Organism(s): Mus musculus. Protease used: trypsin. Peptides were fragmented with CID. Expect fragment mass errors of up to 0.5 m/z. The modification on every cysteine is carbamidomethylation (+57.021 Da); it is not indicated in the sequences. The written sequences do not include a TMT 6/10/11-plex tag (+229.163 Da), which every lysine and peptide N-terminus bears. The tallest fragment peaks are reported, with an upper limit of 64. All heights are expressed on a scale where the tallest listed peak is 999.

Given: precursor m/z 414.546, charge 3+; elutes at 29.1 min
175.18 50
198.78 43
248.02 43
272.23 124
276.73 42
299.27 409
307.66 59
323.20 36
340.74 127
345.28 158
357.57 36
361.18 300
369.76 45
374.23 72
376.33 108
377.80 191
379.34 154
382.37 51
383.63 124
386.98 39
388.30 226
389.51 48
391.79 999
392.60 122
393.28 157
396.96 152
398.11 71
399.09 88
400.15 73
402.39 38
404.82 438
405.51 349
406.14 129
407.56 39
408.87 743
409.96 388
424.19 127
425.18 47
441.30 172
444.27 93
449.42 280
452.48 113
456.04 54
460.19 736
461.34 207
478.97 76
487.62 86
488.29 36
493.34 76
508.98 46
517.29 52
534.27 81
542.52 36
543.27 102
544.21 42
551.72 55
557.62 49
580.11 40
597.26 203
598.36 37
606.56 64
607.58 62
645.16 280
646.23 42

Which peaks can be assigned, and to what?
- 299.27: y4++
- 345.28: b1
- 361.18: y2
- 391.79: y6++ or b5++
- 408.87: precursor-H2O+++
- 441.30: b6++
- 449.42: y7++
- 460.19: y3 or b2
- 517.29: b3
- 534.27: b7++
- 597.26: y4
- 598.36: y4 13C

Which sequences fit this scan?
DDGQHVWR
Confidence: 0.99